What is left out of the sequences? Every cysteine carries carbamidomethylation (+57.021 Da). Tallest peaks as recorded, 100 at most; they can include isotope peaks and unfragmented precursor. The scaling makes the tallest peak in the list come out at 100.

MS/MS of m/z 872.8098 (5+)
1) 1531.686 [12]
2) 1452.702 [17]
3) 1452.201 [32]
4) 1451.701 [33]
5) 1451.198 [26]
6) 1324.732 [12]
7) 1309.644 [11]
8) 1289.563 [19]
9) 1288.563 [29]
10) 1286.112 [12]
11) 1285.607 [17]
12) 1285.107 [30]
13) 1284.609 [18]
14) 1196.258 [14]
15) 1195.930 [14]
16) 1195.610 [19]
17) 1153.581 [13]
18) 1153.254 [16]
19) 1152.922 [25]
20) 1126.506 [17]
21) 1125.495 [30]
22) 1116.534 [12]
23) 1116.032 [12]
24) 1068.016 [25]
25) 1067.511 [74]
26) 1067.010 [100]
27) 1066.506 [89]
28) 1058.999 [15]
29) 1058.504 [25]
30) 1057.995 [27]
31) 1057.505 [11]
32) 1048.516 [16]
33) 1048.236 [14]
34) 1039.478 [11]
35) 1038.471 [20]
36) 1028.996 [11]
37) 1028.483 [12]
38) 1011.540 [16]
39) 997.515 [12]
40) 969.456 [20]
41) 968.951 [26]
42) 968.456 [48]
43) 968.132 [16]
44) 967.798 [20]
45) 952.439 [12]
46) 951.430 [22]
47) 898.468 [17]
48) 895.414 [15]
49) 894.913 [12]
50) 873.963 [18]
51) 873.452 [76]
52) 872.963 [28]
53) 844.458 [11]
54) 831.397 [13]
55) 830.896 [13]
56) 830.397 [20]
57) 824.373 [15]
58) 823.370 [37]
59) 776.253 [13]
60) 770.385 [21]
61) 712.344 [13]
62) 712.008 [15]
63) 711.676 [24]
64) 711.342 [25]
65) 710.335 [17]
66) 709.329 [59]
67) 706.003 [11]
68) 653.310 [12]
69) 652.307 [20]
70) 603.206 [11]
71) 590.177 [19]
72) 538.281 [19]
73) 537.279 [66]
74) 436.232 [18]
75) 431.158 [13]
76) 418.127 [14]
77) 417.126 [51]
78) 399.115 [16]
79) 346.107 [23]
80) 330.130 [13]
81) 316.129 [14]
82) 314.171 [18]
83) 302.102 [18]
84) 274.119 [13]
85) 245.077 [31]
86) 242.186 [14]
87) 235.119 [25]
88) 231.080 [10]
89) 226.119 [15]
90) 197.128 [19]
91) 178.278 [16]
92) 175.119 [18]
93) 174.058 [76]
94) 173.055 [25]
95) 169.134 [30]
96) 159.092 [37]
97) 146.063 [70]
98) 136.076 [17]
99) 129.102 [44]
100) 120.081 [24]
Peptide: (ac)-MGDEDWEAEILKPHVSSYVPVFEKDKYSSGANGDTFNR, 0.99
Modifications: acetylation on the N-terminus | Chemical formula: C193H283N49O65S | Share of listed intensity explained: 77% | Organism: Mus musculus
Ion assignments:
120.081	imm. F
136.076	imm. Y
146.063	a1
159.092	imm. W
169.134	VP-CO internal
173.055	GD internal
174.058	b1
175.119	y1
197.128	VP internal
231.080	b2
235.119	PH internal
242.186	LK internal
245.077	DE internal
314.171	AEI internal
316.129	WE internal
330.130	EAE internal
346.107	b3
417.126	GDED internal
418.127	GDED internal isotope
431.158	EDW internal
436.232	y3
537.279	y4
538.281	y4 isotope
590.177	b5
652.307	y5
653.310	y5 isotope
709.329	y6
710.335	y6 isotope
711.342	y19+++
711.676	y19+++ isotope
712.008	y19+++ 2nd isotope
712.344	y19+++ 3rd isotope
776.253	b6
823.370	y7
824.373	y7 isotope
830.397	y15++
830.896	y15++ isotope
831.397	y15++ 2nd isotope
951.430	y9
952.439	y9 isotope
967.798	y26+++
968.132	y26+++ isotope
968.456	y17++
968.951	y17++ isotope
969.456	y17++ 2nd isotope
1038.471	y10
1039.478	y10 isotope
1057.505	y19-H2O++
1057.995	y19-NH3++
1058.504	y19-NH3++ isotope
1058.999	y19-NH3++ 2nd isotope
1066.506	y19++
1067.010	y19++ isotope
1067.511	y19++ 2nd isotope
1068.016	y19++ 3rd isotope
1125.495	y11
1126.506	y11 isotope
1195.610	y32+++
1284.609	y23++
1285.107	y23++ isotope
1285.607	y23++ 2nd isotope
1286.112	y23++ 3rd isotope
1288.563	y12
1289.563	y12 isotope
1451.198	y26++
1451.701	y26++ isotope
1452.201	y26++ 2nd isotope
1452.702	y26++ 3rd isotope
1531.686	y14

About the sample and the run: The sample derives from Mus musculus. Sample conditions: material: chromatoid body from testis; genotype: control (Smg6 floxed, Ngn3-Cre negative); extract: DDX4 immunoprecipitation (chromatoid body isolation). Enzyme used for proteolysis: trypsin. Fragmentation by HCD; spectra measured on LTQ Orbitrap Elite.